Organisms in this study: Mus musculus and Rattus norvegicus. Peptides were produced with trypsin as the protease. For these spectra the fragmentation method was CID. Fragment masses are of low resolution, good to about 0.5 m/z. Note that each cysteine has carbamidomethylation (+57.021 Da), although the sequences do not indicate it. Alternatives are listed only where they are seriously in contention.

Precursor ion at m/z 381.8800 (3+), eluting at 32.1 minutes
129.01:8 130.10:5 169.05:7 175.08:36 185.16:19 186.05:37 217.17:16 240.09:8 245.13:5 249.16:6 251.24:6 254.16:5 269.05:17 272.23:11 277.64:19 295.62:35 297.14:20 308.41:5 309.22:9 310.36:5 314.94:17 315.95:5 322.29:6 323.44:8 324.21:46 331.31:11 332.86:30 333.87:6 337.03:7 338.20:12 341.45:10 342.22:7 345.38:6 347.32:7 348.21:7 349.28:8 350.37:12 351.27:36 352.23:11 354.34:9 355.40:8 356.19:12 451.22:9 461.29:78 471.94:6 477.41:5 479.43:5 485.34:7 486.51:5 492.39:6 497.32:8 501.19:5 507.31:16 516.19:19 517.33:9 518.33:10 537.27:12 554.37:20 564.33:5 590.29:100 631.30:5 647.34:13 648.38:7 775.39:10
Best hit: HLPLEGQPPR (99%)
PTMs: none | Elemental formula: C51H82N16O14 | Calculated monoisotopic mass: 1142.6196 Da | Error: -1.3 ppm | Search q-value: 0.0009 | Protein: Polycystin-2 (Pkd2, O35245) | Residues: 175-184 | Neutral mass: 1142.618 Da | Stretches of unproven order: H1-L2
Peak labels: 175.08 is y1, 185.16 is y3^2, 249.16 is y4^2, 251.24 is b2, 254.16 is y2-18, 272.23 is y2, 277.64 is y5^2, 295.62 is b5^2, 324.21 is b6^2, 348.21 is b3, 351.27 is y3-18, 461.29 is b4, 485.34 is b9^2, 497.32 is y4, 537.27 is y5-17, 554.37 is y5, 590.29 is b5, 647.34 is b6, 648.38 is b6 13C, 775.39 is b7